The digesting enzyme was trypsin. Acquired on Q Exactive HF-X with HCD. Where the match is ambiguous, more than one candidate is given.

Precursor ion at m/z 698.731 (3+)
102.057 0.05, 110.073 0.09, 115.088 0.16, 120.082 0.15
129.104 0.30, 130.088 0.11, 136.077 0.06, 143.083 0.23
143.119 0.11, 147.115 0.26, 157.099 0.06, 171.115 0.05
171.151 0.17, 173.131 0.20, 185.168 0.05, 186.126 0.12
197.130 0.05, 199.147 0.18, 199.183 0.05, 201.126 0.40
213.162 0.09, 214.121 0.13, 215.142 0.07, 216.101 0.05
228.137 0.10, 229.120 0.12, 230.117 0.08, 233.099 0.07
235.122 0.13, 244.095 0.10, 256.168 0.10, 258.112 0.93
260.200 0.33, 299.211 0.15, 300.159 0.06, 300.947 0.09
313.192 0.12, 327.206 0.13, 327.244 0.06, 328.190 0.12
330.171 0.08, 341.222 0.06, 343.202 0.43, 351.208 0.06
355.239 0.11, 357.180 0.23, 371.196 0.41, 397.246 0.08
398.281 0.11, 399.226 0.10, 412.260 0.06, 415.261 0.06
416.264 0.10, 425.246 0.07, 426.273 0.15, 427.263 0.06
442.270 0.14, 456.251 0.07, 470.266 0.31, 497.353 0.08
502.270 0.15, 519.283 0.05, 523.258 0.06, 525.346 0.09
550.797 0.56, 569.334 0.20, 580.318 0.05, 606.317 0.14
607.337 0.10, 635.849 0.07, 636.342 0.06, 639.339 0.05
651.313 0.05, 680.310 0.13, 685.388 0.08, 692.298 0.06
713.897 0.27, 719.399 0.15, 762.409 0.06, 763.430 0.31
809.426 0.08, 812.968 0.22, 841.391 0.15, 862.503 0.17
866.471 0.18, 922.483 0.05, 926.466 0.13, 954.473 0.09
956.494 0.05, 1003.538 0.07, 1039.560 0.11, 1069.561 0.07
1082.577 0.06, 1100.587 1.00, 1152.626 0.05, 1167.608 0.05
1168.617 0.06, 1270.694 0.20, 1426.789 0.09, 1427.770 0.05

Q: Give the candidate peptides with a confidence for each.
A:
1. AADIVVVGVGIPHFISGSDLK, 99%

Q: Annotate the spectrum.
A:
1100.587 y10
258.112 b3
550.797 y10++
343.202 a4
371.196 b4
201.126 int. IS
260.200 y2
470.266 b5
763.430 y15++
129.104 y1-H2O
713.897 y14++
147.115 y1
143.083 b2
812.968 y16++
173.131 int. IS-CO
569.334 b6
1270.694 y12
866.471 y8
199.147 int. VV
862.503 y17++
171.151 int. VV-CO
115.088 a2
502.270 y9++
120.082 immonium F
719.399 y7
606.317 y6
442.270 a5
235.122 int. PH
327.206 int. GVGI
214.121 int. GVG
328.190 int. DIV
229.120 int. DI
313.192 int. VGVG
143.119 int. GI-CO
355.239 int. VVVG
130.088 y1-NH3
256.168 int. VVG
607.337 y11++
399.226 int. ADIV
110.073 immonium H
1426.789 y14
213.162 int. IV
230.117 a3
685.388 y13++
635.849 y12++
1003.538 y9
1082.577 y10-H2O
427.263 int. DIVV
300.159 int. ADI
157.099 int. VG
185.168 int. IV-CO
519.283 y5
171.115 int. GI

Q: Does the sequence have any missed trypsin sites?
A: None present.

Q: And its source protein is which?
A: Bifunctional protein FolD (folD, A0ABS7V2T4, Leuconostoc gelidum), residues 201 to 221.

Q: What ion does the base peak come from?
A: The peak at m/z 1100.587 belongs to y10, i.e. the last 10 residues (PHFISGSDLK), charge 1+.

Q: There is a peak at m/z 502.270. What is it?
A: Ion y9++ is the peak at m/z 502.270: the last 9 residues (HFISGSDLK), charge 2+.